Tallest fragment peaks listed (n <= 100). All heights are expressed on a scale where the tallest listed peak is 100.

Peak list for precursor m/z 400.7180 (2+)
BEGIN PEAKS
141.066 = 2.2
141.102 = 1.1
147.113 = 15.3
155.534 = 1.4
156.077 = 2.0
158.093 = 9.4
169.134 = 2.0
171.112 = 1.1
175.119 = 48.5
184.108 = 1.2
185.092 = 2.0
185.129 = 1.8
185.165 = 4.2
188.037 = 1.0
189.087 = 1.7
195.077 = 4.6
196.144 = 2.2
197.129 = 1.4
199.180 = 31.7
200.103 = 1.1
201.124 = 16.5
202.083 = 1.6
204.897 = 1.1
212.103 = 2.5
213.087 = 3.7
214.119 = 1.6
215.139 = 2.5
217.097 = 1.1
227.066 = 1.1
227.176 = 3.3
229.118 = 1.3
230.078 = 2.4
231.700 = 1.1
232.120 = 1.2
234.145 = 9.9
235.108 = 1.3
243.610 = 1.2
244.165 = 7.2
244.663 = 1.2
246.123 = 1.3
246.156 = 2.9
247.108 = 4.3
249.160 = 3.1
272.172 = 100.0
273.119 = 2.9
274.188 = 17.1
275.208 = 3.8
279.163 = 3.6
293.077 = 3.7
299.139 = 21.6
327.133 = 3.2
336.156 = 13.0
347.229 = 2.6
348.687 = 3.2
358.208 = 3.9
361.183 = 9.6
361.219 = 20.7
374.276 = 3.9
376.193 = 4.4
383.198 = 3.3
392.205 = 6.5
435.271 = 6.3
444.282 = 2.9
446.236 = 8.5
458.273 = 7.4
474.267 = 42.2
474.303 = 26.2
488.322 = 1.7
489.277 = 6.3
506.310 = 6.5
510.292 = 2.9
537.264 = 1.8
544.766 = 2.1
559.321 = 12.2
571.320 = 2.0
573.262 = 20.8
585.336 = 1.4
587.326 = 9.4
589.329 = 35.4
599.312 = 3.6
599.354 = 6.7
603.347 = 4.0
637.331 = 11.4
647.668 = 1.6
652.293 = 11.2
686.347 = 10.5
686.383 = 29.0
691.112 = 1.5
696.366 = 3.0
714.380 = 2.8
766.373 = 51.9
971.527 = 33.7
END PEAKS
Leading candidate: NPDLSVR
Est. probability: 99%
Monoisotopic mass: 799.4188 Da
Precursor neutral mass: 799.421 Da
Residues whose order the peaks leave open: none
Matched peaks: {"y1-17": 158.093, "y1": 175.119, "a2": 184.108, "b2-17": 195.077, "b2": 212.103, "y2": 274.188, "b3": 327.133, "y3": 361.219, "p-17^2+": 392.205, "y4": 474.303, "y5-18": 571.320, "y5": 589.329, "y6": 686.383}

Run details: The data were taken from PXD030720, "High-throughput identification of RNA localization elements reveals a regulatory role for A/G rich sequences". Species: Mus musculus. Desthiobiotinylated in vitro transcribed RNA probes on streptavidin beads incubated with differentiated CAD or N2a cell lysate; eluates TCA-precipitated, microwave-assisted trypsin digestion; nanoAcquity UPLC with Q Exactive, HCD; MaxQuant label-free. Recorded for this sample: material: RNA pull-down eluate from differentiated neuronal cell lysate; extract: desthiobiotinylated RNA affinity purification. The peptides come from proteins digested with trypsin. The data come from Q Exactive HF. Peaks come from MaxQuant's processed lists, in which most multiply charged fragments are given as 1+.